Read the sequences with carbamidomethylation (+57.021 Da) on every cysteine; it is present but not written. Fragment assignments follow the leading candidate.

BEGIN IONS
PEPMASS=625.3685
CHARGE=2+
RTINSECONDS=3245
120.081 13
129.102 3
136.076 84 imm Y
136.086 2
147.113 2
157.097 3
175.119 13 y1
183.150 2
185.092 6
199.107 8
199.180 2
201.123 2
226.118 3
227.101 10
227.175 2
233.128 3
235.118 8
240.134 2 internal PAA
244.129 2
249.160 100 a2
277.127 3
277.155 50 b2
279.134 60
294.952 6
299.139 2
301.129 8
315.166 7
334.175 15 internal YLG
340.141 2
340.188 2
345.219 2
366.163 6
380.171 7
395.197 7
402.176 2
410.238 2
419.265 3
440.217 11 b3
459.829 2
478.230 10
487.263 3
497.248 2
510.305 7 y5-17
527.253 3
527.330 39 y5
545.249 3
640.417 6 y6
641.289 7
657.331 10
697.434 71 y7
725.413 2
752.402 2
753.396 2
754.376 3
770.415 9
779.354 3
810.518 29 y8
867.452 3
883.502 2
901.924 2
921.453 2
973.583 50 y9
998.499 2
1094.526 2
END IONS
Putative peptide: YIYLGLPAALR - confident, 99%
Mods: none
Calculated monoisotopic mass: 1248.7230 Da
Share of listed intensity explained: 64%
Cleavages seen: 6 of 10
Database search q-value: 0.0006
Species: Homo sapiens

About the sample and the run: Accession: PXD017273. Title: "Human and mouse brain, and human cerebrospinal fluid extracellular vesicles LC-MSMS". Organisms in this study: Homo sapiens and Mus musculus. Sample details: material: cerebrospinal fluid extracellular vesicles; extract: phosphatidylserine affinity capture (MagCapture), in-gel digestion. Digested with trypsin. Mass spectrometer: Q Exactive HF. Fragmentation method: HCD.